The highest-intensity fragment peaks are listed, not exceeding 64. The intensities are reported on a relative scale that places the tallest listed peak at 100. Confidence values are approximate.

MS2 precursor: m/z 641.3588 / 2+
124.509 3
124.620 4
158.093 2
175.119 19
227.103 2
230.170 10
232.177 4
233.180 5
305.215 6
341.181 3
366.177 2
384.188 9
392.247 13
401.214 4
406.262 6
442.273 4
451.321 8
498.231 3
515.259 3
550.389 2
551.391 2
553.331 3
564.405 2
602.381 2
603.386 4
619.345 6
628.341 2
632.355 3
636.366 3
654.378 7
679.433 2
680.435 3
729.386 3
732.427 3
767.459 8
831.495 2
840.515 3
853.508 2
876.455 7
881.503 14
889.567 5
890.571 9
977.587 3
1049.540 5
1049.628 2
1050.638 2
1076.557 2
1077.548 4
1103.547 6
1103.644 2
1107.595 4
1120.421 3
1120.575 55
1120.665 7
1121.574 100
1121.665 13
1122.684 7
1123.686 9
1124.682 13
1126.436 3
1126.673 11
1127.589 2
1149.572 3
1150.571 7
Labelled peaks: y_1-NH3+ (158.093), y_1+ (175.119), tag ion (305.215), y_3-NH3+ (384.188), y_3+ (401.214), b_1+ (406.262), y_4-NH3+ (498.231), y_4+ (515.259), b_2+ (553.331), y_5+ (628.341), parent-H2O++ (632.355), b_3-H2O+ (636.366), b_3+ (654.378), y_6+ (729.386), b_4+ (767.459), a_5+ (853.508), y_7+ (876.455), b_5+ (881.503), b_7+ (1107.595)
Possible identities:
* (+304.21)-TFTINPER - 0.99
Modifications: a TMTpro tag on the N-terminus; Calculated mass: 1280.7049 Da; Error: -1.5 ppm; Share of listed intensity explained: 23%; Bond coverage: 6 of 7; Source protein: FRY like transcription coactivator (Fryl, F8VQ05); Location: 439-446; Protein's organism: Mus musculus

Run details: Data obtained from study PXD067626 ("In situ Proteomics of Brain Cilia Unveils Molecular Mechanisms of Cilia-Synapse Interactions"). The sample was prepared from Mus musculus. Peptides were produced with trypsin as the protease. Fragmentation method: HCD.